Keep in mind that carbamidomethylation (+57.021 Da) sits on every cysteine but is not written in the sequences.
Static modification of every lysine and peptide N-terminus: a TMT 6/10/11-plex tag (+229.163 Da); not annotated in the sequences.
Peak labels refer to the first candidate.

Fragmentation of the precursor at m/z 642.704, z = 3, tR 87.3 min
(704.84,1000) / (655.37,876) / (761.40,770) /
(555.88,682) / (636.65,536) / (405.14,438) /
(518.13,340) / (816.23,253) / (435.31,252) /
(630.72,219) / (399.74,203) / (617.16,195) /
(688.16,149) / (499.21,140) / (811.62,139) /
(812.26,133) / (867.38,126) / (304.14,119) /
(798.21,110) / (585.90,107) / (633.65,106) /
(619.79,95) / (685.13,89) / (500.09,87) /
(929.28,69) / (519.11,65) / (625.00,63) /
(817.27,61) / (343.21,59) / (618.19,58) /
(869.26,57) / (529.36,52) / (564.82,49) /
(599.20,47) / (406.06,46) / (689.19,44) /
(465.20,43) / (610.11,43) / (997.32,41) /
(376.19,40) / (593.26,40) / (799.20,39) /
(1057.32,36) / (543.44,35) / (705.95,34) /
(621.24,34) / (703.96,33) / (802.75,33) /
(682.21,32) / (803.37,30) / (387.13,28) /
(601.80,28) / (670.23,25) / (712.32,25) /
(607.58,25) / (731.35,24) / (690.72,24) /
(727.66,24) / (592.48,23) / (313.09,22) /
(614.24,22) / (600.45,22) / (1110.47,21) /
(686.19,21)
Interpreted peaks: 304.14 y2 +ER, 405.14 y3 +T, 518.13 y4 +L, 617.16 y5 +V, 688.16 y6 +A, 816.23 y7 +Q, 929.28 y8 +L, 465.20 y8(2+), 1057.32 y9 +Q, 564.82 y10(2+) +A, 621.24 y11(2+) +L, 614.24 b4, 685.13 b5 +A, 869.26 b7 +LA, 435.31 b7(2+), 997.32 b8 +Q, 499.21 b8(2+), 1110.47 b9 +L, 555.88 b9(2+), 619.79 b10(2+) +Q, 655.37 b11(2+) +A, 704.84 b12(2+) +V, 761.40 b13(2+) +L, 811.62 b14(2+) +T, 599.20 y5-H2O, 670.23 y6-H2O, 867.38 b15-H2O(2+), 399.74 b6(2+) or y7-H2O(2+), 798.21 b6 or y7-H2O, 636.65 precursor-H2O(3+), 406.06 y3 iso1, 519.11 y4 iso1, 618.19 y5 iso1, 686.19 b5 iso1, 689.19 y6 iso1, 817.27 y7 iso1
Best match: QGQAALAQLQAVLTER - 99%
Mods: only the fixed ones | Formula: C80[13C]4H145N24[15N]O26 | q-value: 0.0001 | Protein match: Tubulin-specific chaperone C (Tbcc, Q8VCN9) | Protein positions: 111-126 | Protein's organism: Mus musculus | Order taken from the database: Q1-A4, E15-R16

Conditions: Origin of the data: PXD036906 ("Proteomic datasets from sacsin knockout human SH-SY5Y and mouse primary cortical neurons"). Organism(s): Mus musculus. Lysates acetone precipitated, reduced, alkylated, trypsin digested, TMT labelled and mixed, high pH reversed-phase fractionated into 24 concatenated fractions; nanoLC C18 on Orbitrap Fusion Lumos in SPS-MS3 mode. Cleavage enzyme: trypsin. Fragmentation | CID. MS2 resolution: low (0.5 m/z tolerance).